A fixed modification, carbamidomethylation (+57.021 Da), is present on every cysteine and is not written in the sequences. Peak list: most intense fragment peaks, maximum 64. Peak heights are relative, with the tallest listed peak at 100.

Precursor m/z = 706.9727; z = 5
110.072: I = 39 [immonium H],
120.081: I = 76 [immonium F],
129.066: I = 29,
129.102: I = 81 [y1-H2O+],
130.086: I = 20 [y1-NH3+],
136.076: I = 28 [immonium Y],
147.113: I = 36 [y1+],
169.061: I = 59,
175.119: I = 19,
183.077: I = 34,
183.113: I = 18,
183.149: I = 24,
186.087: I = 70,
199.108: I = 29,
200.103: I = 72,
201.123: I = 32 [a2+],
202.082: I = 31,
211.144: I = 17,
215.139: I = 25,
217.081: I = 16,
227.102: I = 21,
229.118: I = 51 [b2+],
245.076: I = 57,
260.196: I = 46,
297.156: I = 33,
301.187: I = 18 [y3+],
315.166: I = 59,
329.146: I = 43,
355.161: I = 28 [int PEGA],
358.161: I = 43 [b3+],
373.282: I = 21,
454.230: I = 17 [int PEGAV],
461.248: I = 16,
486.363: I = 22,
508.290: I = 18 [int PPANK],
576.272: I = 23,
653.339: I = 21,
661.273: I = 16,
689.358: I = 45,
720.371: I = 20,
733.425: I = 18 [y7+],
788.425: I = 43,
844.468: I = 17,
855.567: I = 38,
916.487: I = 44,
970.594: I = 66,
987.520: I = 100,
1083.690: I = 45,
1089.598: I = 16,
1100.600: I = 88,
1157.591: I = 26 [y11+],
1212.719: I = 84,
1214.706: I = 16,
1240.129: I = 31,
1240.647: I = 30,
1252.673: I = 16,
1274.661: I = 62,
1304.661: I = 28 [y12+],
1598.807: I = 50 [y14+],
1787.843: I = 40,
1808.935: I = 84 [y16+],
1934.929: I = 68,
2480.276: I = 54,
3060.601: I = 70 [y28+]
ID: IDELPEGAVKPPANKYPIFFFGTHETAFLGPK [high, 90%]
Mods: none
Theoretical neutral mass: 3529.8286 Da
Backbone bonds with an ion: 10 of 31
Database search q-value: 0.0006
Source protein: Hepatoma-derived growth factor-related protein 3 (HDGFL3, Q9Y3E1)
Species: Homo sapiens
Precursor neutral mass: 3529.827 Da

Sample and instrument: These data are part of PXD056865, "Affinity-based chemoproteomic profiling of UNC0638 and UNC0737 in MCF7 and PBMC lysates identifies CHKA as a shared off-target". Biological source: Homo sapiens. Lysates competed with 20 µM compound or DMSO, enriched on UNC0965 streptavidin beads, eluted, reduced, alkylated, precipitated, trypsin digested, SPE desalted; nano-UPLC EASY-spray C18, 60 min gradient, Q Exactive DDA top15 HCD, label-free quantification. The enzyme used for digestion was trypsin. The peptides were measured on Q Exactive. Fragments with a clear isotope pattern were recalculated as singly charged ions.